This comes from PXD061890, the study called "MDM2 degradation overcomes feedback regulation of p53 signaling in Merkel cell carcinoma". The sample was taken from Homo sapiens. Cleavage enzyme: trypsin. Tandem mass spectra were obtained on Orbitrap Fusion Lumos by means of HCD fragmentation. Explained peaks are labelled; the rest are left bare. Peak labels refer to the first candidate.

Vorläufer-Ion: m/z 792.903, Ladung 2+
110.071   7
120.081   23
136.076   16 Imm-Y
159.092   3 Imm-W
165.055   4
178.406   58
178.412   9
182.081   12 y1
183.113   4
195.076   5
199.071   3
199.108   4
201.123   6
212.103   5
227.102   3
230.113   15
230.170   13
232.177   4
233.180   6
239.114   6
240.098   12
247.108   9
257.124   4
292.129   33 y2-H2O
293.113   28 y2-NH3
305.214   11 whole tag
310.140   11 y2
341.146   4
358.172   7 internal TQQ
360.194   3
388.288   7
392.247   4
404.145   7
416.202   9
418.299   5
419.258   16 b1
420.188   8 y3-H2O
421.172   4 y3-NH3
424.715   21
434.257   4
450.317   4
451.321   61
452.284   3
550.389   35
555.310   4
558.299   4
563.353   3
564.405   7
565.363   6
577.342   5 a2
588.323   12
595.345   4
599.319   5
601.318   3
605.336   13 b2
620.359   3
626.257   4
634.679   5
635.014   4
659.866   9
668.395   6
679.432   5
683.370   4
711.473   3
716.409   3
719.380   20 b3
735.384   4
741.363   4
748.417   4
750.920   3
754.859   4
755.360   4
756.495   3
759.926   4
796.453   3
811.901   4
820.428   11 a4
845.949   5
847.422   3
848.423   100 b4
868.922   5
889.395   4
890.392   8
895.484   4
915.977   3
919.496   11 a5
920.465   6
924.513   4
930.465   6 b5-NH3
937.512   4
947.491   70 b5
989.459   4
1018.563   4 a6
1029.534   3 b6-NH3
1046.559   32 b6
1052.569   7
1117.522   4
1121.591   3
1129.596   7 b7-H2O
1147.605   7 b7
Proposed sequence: (tmtpro)-NWNEVVTQQY (confident, 99%)
PTMs: a TMTpro tag on the N-terminus; Elemental formula: C65[13C]7H106N16[15N]2O22; Share of listed intensity explained: 44%; Backbone bonds with an ion: 9 of 9; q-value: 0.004; From protein: Nardilysin (NRDC, O43847); Location: 1039-1048; Organism: Homo sapiens; Observed mass: 1583.791 Da; Specificity: one end was not made by the enzyme